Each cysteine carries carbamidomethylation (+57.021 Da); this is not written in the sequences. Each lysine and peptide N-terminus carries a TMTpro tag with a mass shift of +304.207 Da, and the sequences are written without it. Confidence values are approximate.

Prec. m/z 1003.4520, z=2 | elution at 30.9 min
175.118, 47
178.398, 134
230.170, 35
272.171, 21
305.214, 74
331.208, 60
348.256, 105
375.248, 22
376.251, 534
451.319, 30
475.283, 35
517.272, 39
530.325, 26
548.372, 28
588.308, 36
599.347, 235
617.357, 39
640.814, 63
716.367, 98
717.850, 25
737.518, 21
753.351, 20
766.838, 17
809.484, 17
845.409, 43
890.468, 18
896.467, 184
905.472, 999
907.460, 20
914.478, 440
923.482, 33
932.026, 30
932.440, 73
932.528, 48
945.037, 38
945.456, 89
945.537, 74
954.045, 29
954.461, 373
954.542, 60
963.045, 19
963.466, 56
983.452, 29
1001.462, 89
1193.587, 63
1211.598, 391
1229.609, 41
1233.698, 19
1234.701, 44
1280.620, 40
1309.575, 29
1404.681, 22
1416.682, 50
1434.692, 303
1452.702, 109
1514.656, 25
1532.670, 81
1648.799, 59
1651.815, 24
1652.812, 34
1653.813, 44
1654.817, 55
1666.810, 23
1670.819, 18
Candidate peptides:
* APGS(ph)PLS(ph)SEGAAGEGVR - 95%
Modifications: phosphorylation on S4 and phosphorylation on S7; Molecular formula: C71[13C]7H131N21[15N]2O34P2; Cleavages seen: 11 of 16; Protein: CapZ-interacting protein (RCSD1, Q6JBY9); Location: 213-229; Species: Homo sapiens
Peak annotations: 175.118 y1 +R, 331.208 y3 +GV, 517.272 y5 +GE, 588.308 y6 +A, 716.367 y8 +GA, 845.409 y9 +E, 932.440 y10 +S, 1309.575 y13 +PLS(ph), 376.251 b1 +A, 530.325 b3 +PG, 907.460 b6 +S(ph)PL, 1001.462 y11-H3PO4, 1211.598 y13-H3PO4, 1532.670 y16-H3PO4, 766.838 y16-H3PO4^2, 599.347 b4-H3PO4, 809.484 b6-H3PO4, 348.256 a1, 954.461 precursor-H3PO4^2, 305.214 cleaved tag

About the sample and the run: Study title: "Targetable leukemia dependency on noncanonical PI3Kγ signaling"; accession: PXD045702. This one is from Homo sapiens. The study examines the dependency of acute leukemia cells on noncanonical PI3Kγ signaling, including PAK1 as a substrate, and the effects of the PI3Kγ inhibitor eganelisib. These runs are two injections of one TMTpro-18plex multiplexed phosphopeptide-enriched sample, so the conditions are mixed within each run. Sample details: extract: phosphopeptide enrichment (Fe-NTA). Enzymatic digestion was performed using trypsin. Instrument: Orbitrap Fusion Lumos, HCD.